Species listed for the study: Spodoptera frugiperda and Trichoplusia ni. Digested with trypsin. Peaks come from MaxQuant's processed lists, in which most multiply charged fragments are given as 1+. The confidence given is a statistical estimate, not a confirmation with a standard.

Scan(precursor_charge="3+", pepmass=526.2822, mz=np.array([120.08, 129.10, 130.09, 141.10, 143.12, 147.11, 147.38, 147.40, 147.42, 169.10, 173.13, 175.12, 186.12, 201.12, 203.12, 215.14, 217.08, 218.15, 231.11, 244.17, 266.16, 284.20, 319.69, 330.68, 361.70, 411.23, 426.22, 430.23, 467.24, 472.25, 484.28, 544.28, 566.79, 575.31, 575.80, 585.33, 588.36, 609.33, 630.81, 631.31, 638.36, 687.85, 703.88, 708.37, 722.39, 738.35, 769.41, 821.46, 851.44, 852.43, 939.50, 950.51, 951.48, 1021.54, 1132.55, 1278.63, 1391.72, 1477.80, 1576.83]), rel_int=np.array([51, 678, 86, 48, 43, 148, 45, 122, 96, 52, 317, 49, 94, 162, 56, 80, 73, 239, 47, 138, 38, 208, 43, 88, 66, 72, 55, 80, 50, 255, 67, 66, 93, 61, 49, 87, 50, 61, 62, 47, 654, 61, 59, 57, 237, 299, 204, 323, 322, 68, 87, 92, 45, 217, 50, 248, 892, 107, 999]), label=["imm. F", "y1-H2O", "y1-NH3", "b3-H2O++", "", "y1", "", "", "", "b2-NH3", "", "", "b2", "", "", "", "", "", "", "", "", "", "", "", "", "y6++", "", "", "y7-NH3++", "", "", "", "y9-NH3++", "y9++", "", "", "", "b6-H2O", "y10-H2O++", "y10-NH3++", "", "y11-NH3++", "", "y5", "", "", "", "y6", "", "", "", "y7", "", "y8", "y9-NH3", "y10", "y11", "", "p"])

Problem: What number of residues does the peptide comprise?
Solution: Peptide length = 13 residues.

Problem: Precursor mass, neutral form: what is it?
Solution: First m/z − 1.00728, then × 3: 1575.825 Da.

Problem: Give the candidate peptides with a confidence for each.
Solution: GKLEQAELERFEK - firm

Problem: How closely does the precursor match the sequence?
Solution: The deviation from the calculated m/z of 526.2825 is -0.6 ppm.

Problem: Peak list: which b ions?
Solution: b2.

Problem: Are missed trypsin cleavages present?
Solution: The chain stayed uncut after K2 and R10, which makes 2.